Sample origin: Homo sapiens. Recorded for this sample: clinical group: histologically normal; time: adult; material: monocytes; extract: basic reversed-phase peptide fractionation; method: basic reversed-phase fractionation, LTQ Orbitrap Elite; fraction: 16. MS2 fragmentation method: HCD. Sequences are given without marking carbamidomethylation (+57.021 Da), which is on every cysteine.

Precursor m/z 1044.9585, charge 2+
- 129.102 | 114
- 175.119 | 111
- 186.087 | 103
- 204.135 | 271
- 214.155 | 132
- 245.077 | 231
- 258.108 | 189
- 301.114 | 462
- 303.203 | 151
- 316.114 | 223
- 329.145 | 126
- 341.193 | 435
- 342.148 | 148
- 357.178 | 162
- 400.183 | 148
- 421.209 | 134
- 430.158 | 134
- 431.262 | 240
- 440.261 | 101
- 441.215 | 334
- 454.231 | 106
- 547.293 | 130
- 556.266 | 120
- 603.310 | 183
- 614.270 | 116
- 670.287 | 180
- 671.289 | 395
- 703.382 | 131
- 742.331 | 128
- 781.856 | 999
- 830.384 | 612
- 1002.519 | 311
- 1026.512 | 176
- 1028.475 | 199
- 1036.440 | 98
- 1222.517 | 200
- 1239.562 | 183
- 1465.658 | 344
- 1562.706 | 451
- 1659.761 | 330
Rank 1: [Carbamyl]-AADEPPPEGCNSFFSVHGK
Confidence: 99%
Modifications: carbamylation on the N-terminus; Elemental formula: C90H129N25O31S; Monoisotopic mass: 2087.9007 Da; Error: +0.8 ppm; Bonds covered: 9 of 18; From protein: UDP-glucose:glycoprotein glucosyltransferase 1 (UGGT1, Q9NYU2); Position in protein: 138-156; Species: Homo sapiens; Neutral mass: 2087.902 Da; Stretches of unproven order: A1-A2, P7-E8, G9-S15, G18-K19
Ion assignments:
- 129.102: y1-H2O
- 186.087: b2
- 204.135: y2
- 245.077: internal-DE
- 301.114: b3
- 316.114: internal-ADE
- 341.193: y3
- 421.209: internal-EPPP
- 430.158: b4
- 440.261: y4
- 781.856: y14^2
- 830.384: y15^2
- 1036.440: parent-NH3^2
- 1239.562: y11
- 1465.658: y13
- 1562.706: y14
- 1659.761: y15